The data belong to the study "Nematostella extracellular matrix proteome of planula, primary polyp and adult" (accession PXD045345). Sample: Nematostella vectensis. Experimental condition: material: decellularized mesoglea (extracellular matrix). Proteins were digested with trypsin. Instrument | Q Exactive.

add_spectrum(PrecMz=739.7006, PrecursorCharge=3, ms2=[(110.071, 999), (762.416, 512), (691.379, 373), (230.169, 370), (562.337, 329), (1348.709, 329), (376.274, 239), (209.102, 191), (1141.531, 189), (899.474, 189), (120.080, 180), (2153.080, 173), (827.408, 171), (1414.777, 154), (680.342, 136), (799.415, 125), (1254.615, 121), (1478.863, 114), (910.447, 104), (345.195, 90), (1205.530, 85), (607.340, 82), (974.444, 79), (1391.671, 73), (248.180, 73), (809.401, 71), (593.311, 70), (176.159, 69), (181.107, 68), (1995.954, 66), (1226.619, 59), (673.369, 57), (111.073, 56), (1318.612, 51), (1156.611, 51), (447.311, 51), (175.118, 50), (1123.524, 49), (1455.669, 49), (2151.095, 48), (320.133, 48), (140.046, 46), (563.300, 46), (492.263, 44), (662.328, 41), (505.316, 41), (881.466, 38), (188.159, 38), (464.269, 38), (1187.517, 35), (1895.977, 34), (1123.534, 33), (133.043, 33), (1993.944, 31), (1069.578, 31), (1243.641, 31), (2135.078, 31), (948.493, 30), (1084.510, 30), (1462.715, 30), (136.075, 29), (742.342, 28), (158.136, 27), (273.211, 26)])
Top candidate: (+229.16)-DFTSFM(+15.99)SSGIHAEGEK(+229.16) (confident, 99%)
Modifications: a TMT 6/10/11-plex tag on the N-terminus, oxidation on M6 and a TMT 6/10/11-plex tag on K16 | Monoisotopic mass: 2216.0825 Da | Intensity explained: 76% | Bonds covered: 15 of 15 | Source protein: Profilin (NEMVEDRAFT_v1g246711, A7SQ65) | Position in protein: 64-79 | Organism: Nematostella vectensis | Measured neutral mass: 2216.080 Da
Marked peaks: Imm-H (110.071); y5+ (762.416); y4+ (691.379); cleaved tag (230.169); y3+ (562.337); y1+ (376.274); int(HA) (209.102); b9-CH4SO+ (1141.531); y6+ (899.474); Imm-F (120.080); b5+ (827.408); b4+ (680.342); a5+ (799.415); b10-CH4SO+ (1254.615); b6-CH4SO+ (910.447); b1+ (345.195); b9+ (1205.530); b6+ (974.444); b11-CH4SO+ (1391.671); b5-H2O+ (809.401); b3+ (593.311); int(HA-CO) (181.107); y10-NH3+ (1226.619); y4-H2O+ (673.369); Imm-H 13C (111.073); b10+ (1318.612); y9+ (1156.611); b11+ (1455.669); b2+ (492.263); b4-H2O+ (662.328); y2+ (505.316); y6-H2O+ (881.466); a2+ (464.269); b9-H2O+ (1187.517); y8+ (1069.578); y10+ (1243.641); b8-CH4SO+ (1084.510); b12-CH4SO+ (1462.715)